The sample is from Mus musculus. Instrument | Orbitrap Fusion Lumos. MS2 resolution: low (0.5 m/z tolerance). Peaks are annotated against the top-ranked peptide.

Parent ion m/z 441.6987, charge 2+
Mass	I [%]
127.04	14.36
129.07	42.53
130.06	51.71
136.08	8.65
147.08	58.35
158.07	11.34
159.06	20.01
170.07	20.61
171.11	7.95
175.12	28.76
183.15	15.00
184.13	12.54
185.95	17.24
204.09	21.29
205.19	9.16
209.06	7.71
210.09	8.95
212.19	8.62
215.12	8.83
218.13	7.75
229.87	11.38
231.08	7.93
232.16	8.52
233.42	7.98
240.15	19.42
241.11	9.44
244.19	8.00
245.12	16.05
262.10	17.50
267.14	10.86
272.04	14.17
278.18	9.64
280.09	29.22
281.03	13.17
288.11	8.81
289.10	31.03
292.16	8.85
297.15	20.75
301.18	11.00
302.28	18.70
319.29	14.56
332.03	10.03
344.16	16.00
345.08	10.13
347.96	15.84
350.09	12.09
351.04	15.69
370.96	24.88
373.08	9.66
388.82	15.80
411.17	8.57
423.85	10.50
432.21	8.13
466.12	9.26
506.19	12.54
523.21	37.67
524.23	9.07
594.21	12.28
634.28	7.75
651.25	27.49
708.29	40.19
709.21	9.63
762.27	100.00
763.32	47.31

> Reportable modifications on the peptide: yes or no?
Yes. Modification entry: carbamidomethylation on C1.

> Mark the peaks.
175.12 y1 | 232.16 y2 | 319.29 y3 | 466.12 y4 | 523.21 y5 | 262.10 y5²⁺ | 594.21 y6 | 289.10 b2 | 651.25 b6 | 708.29 b7 | 158.07 y1-NH3 | 215.12 y2-NH3 | 301.18 y3-H2O | 506.19 y5-NH3 | 272.04 b2-NH3 | 634.28 b6-NH3 | 524.23 y5+i | 709.21 b7+i

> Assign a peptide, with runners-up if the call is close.
#1 C[Carbamidomethyl]QAGFSGR: 99%

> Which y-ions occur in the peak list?
y1, y2, y3, y4, y5 and y6.

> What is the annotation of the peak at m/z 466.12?
Ion y4 is the peak at m/z 466.12: the last 4 residues (FSGR), charge 1+.

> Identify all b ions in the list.
b2, b6 and b7.

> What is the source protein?
Delta-like protein 1 (Dll1, Q61483), residues 430 to 437.